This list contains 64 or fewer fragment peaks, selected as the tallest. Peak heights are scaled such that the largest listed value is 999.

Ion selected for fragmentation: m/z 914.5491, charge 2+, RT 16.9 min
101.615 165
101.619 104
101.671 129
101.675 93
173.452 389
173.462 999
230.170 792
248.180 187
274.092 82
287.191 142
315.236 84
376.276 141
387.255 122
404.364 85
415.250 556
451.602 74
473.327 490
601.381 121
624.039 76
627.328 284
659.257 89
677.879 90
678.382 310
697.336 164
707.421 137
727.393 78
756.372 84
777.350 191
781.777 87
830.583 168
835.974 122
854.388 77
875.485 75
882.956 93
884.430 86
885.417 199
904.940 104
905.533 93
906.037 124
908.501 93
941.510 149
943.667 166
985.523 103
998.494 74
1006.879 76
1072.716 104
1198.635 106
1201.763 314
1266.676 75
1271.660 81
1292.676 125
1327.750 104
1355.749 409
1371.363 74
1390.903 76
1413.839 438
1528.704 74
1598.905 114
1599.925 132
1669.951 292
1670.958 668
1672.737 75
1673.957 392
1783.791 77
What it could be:
  (tmt)-GQPDEELK(tmt)PK(tmt): 90%
Modifications: a TMT 6/10/11-plex tag on the N-terminus, a TMT 6/10/11-plex tag on K8 and a TMT 6/10/11-plex tag on K10 | Theoretical neutral mass: 1827.0710 Da | Mass error: +6.9 ppm | Explained intensity: 46% | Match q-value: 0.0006 | Neutral mass: 1827.084 Da
Peak assignments: y1 = 376.276, y2 = 473.327, y3 = 830.583, y4 = 943.667, y5 = 1072.716, y6 = 1201.763, y6^2 = 601.381, y8 = 1413.839, y8^2 = 707.421, b1 = 287.191, b2 = 415.250, b4 = 627.328, b5 = 756.372, b6 = 885.417, b7 = 998.494, b8 = 1355.749, b8^2 = 678.382, a2 = 387.255, prec-H2O^2 = 905.533, prec-NH3^2 = 906.037, int PDEELK(tmt) = 941.510, cleaved tag = 230.170

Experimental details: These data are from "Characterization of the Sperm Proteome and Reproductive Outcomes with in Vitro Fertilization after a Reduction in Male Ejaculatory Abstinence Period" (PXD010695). This one is from Homo sapiens. Sample conditions: material: sperm from semen; clinical group: normal. Cleaved with trypsin. Acquired on Orbitrap Fusion with HCD.